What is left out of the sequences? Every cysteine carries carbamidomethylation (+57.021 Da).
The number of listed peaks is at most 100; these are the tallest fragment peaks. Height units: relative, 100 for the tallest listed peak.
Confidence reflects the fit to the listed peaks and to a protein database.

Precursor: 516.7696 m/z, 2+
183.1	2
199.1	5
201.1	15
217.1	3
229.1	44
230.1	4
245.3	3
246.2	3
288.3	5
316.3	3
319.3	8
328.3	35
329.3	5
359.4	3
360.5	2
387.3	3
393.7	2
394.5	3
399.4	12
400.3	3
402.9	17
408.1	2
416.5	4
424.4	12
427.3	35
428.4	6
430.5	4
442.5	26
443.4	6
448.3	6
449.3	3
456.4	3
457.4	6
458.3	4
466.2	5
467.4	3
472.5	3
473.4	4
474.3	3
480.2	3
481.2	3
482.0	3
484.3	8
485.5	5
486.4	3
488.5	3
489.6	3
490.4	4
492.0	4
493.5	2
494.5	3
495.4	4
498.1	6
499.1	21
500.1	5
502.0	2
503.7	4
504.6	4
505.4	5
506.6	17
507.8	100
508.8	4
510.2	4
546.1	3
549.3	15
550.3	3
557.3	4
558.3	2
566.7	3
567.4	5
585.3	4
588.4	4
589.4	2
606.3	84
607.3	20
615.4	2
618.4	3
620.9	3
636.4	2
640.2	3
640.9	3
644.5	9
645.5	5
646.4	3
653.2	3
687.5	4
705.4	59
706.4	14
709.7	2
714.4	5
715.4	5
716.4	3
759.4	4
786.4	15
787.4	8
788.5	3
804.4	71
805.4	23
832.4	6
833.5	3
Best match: VEVVGTEGSR
P(correct): 99%
Mods: none
Chemical formula: C42H73N13O17
Mass error: -0.1 ppm
Backbone bonds with an ion: 6 of 9
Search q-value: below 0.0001
Precursor neutral mass: 1031.525 Da
Marked peaks: 201.1 is a2 | 229.1 is b2 | 319.3 is y3 | 328.3 is b3 | 399.4 is a4 | 402.9 is y8++ | 427.3 is b4 | 428.4 is b4 M+1 | 448.3 is y4 | 484.3 is b5 | 507.8 is precursor-H2O++ | 549.3 is y5 | 550.3 is y5 M+1 | 567.4 is b6-H2O | 585.3 is b6 | 606.3 is y6 | 607.3 is y6 M+1 | 705.4 is y7 | 706.4 is y7 M+1 | 714.4 is b7 | 786.4 is y8-H2O | 804.4 is y8 | 805.4 is y8 M+1

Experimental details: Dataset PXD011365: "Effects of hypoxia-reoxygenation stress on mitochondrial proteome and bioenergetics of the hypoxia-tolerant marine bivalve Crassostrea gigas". Sample from Magallana gigas. Recorded for this sample: material: gill mitochondria; extract: phosphoprotein-enriched mitochondrial proteins. Proteolysis: trypsin. Expect fragment mass errors of up to 0.5 m/z.